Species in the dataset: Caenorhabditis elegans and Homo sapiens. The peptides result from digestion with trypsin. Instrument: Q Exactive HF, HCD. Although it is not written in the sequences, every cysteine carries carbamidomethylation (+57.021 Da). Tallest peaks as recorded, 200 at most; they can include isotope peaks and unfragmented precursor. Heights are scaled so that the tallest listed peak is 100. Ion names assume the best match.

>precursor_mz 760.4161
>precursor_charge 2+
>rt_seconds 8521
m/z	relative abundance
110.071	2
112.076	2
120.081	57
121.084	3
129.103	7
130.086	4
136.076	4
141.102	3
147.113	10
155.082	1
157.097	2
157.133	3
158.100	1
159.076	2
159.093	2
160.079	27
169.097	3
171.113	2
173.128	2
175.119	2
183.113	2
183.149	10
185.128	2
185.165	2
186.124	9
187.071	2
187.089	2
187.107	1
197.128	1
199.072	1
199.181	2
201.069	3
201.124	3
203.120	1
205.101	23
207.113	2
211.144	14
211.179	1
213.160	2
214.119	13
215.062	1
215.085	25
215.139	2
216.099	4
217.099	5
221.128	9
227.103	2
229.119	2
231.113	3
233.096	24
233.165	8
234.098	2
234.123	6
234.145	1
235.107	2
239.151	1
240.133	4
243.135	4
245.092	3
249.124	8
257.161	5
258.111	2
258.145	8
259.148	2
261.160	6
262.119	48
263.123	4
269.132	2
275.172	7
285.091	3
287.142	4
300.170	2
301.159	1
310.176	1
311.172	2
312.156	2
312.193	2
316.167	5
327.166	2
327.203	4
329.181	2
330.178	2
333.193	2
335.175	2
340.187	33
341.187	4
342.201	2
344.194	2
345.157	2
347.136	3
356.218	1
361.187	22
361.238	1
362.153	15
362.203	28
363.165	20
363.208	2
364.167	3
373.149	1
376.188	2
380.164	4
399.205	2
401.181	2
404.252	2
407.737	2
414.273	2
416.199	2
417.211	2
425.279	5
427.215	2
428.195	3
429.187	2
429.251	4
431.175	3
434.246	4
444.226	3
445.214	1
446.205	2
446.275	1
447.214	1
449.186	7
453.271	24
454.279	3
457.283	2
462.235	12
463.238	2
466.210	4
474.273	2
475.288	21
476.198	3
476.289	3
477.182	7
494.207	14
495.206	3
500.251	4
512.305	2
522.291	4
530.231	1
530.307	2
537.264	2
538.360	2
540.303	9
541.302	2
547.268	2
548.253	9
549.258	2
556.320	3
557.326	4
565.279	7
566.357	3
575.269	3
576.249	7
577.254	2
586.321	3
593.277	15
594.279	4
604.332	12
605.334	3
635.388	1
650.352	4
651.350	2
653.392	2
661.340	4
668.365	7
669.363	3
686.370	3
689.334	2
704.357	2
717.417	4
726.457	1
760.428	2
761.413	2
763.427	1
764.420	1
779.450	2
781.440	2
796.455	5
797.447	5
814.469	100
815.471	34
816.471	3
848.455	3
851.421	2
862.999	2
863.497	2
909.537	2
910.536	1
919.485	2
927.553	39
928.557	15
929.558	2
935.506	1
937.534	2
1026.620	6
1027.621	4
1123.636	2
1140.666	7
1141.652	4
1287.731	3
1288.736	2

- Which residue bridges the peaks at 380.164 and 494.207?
  The step is 114.043; asparagine (N) has residue mass 114.043 and matches it.

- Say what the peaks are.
  814.469 is y7, 120.081 is imm(F), 262.119 is FN internal, 927.553 is y8, 815.471 is y7 isotope, 340.187 is PLE internal, 362.203 is y3, 215.085 is b2-H2O, 453.271 is IPLE internal, 233.096 is b2, 205.101 is a2, 361.187 is FNV internal, 475.288 is y4, 363.165 is TFN internal, 362.153 is b3-H2O, 593.277 is b5, 928.557 is y8 isotope, 494.207 is b4, 211.144 is IP internal, 214.119 is NV internal, 604.332 is y5, 462.235 is TFNV internal, 147.113 is y1, 183.149 is IP-CO internal, 186.124 is NV-CO internal, 540.303 is PLELS internal, 221.128 is TF-CO internal, 249.124 is TF internal, 258.145 is y2-NH3, 1140.666 is y10, 275.172 is y2, 668.365 is PLELSQ internal, 565.279 is a5, 129.103 is y1-H2O, 576.249 is b5-NH3, 477.182 is b4-NH3, 234.123 is FN-CO internal, 1026.620 is y9, 797.447 is y7-NH3, 796.455 is y7-H2O, 257.161 is y2-H2O, 216.099 is SQ internal, 263.123 is FN internal isotope, 1027.621 is y9 isotope, 380.164 is b3, 717.417 is y6, 466.210 is a4, 243.135 is LE internal, 341.187 is PLE internal isotope, 327.203 is NVI internal, 130.086 is y1-NH3, 594.279 is b5 isotope, 201.124 is LS internal, 454.279 is IPLE internal isotope, 586.321 is y5-H2O, 121.084 is imm(F) isotope, 669.363 is PLELSQ internal isotope, 816.471 is y7 2nd isotope, 605.334 is y5 isotope, 495.206 is b4 isotope, 575.269 is b5-H2O, 476.289 is y4 isotope, 231.113 is TF-H2O internal, 1287.731 is y11, 364.167 is TFN internal isotope, 476.198 is b4-H2O, 1288.736 is y11 isotope, 311.172 is LSQ-H2O internal, 185.165 is VI-CO internal, 234.098 is b2 isotope, 259.148 is y2-NH3 isotope, 407.737 is y7^2+, 463.238 is TFNV internal isotope, 909.537 is y8-H2O, 345.157 is TFN-H2O internal, 689.334 is b6-NH3, 344.194 is y3-H2O, 577.254 is b5-NH3 isotope, 215.139 is LE-CO internal, 541.302 is PLELS internal isotope, 173.128 is LS-CO internal, 363.208 is y3 isotope, 929.558 is y8 2nd isotope, 183.113 is LS-H2O internal, 474.273 is FNVI internal, 329.181 is LSQ internal, 213.160 is VI internal, 1123.636 is y10-NH3, 356.218 is LEL internal, 910.536 is y8-H2O isotope

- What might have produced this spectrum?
  MTFNVIPLELSQK
P(correct): 0.99
Also possible: n/a

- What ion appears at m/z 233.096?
  The peak at m/z 233.096 belongs to b2, i.e. the first 2 residues (MT), charge 1+.